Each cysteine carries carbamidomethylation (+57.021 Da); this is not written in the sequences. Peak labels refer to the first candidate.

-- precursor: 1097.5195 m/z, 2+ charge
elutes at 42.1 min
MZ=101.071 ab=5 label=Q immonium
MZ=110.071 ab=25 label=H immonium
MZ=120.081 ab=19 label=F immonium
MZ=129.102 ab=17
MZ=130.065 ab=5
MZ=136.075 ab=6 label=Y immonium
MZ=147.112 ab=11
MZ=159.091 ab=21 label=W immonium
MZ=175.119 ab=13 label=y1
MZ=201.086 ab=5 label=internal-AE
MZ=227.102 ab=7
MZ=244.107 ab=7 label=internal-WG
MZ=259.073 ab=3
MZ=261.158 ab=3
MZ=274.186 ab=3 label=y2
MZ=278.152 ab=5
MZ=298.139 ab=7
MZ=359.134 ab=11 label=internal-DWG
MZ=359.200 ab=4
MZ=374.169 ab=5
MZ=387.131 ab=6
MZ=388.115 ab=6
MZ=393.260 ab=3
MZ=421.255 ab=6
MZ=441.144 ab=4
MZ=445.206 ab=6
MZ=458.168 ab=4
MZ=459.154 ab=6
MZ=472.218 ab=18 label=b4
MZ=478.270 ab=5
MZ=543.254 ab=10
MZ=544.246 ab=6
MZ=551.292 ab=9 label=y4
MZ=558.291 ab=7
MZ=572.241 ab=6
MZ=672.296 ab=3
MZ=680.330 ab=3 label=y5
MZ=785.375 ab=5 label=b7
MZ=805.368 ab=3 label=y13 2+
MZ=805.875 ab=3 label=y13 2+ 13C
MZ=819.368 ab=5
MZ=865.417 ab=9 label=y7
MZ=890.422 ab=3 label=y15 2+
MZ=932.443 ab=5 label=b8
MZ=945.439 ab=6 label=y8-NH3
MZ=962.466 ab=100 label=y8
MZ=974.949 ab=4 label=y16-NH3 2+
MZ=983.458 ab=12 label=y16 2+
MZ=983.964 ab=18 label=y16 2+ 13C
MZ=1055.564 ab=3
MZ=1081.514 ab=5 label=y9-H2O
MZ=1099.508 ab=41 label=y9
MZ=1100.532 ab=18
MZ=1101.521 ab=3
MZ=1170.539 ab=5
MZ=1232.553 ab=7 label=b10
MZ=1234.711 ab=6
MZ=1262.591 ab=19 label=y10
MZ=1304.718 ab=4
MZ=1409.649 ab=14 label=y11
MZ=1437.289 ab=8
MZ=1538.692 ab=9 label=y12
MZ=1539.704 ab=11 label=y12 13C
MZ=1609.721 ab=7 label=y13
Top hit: IDWGLAEFYHPGQEYNVR - almost certain, 99%
Modifications: none
Elemental formula: C102H140N26O29
Calculated monoisotopic mass: 2193.0280 Da
Precursor mass error: -1.6 ppm
Share of listed intensity explained: 68%
Backbone bonds with an ion: 14 of 17
Residues the ladder does not order: I1-D2, G12-Q13, Y15-N16

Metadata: The sample comes from Homo sapiens. Sample details: run type: fraction series; strain: HCCLM3; material: cells; health: hepatocellular carcinoma; method: Q Exactive, data-dependent LC-MS/MS. Fragmentation was carried out by HCD.